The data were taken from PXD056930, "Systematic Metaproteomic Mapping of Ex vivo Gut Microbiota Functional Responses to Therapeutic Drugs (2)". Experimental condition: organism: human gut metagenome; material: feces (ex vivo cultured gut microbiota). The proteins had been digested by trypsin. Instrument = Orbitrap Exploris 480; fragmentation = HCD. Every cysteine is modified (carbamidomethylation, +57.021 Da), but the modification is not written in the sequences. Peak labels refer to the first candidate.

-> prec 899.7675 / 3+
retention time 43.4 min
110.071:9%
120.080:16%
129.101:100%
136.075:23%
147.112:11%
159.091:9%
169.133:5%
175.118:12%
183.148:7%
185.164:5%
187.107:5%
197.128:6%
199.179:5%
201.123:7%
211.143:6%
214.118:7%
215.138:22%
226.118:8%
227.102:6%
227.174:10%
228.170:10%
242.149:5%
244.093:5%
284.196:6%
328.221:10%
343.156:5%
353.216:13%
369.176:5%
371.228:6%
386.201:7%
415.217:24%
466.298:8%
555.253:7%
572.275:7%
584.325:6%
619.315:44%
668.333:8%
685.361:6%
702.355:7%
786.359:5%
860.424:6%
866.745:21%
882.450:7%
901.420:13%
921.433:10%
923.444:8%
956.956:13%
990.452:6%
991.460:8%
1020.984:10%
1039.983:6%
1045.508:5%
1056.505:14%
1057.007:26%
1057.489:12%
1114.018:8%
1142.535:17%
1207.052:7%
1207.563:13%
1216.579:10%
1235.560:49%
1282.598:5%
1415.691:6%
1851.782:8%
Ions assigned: 175.118 y1; 619.315 y5; 921.433 y16^2+; 956.956 y17^2+; 1020.984 y18^2+; 1114.018 y20^2+; 1142.535 y21^2+; 1207.052 y22^2+; 1235.560 y23^2+; 866.745 y24^3+; 228.170 b2; 1056.505 b11; 1039.983 b20^2+; 211.143 b2-NH3; 244.093 int(GEG); 120.080 imm(F); 136.075 imm(Y); 1207.563 y22^2+ iso1
ID: VKGEGDAQAAEIYAEAFGRDPEFAR (90%)
Precursor mass error: -0.9 ppm
Matched intensity: 37%
Backbone bonds with an ion: 11 of 24
Order not fixed by the main ion series: D6-A7, A10-E11, I12-D20, P21-A24